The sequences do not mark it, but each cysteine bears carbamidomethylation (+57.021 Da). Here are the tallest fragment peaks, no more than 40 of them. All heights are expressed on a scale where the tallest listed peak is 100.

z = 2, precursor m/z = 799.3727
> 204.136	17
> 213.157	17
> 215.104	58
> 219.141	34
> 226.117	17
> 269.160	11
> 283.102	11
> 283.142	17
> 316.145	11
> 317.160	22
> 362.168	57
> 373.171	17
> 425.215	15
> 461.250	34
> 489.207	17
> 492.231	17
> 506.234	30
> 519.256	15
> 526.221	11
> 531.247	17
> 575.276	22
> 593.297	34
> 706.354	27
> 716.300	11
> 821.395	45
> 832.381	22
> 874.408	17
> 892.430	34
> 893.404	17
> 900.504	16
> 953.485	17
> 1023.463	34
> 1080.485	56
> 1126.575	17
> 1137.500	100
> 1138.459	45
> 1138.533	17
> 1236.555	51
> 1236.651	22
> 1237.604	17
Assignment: DVFVGGMADLSGMNGK [very high, 99%]
Mods: none
Chemical formula: C67H108N18O23S2
Precursor mass error: +2.0 ppm
Backbone bonds with an ion: 10 of 15
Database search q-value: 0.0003
Neutral mass: 1596.731 Da
Residues the ladder does not order: D1-V2, L10-S11, G12-N14, G15-K16
Explained peaks:
y(2) 204.136
b(2) 215.104
b(3) 362.168
internal-DLSG 373.171
y(5)-NH3 489.207
y(5) 506.234
b(6) 575.276
y(7) 706.354
y(8) 821.395
y(9)-H2O 874.408
y(9) 892.430
y(10) 1023.463
y(11) 1080.485
y(12) 1137.500
y(13) 1236.555

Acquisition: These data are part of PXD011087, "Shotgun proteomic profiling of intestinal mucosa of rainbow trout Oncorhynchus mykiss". The sample analysed here came from Oncorhynchus mykiss. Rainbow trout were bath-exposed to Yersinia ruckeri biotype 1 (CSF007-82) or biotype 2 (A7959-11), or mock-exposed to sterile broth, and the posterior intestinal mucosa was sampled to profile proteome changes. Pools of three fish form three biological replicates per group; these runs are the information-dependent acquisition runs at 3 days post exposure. The sample: material: posterior intestinal mucosa; treatment: Yersinia ruckeri biotype 2 (A7959-11) bath exposure; time: 3 days post exposure; extract: FASP tryptic digest. For digestion, trypsin was used. These spectra were measured on TripleTOF 5600.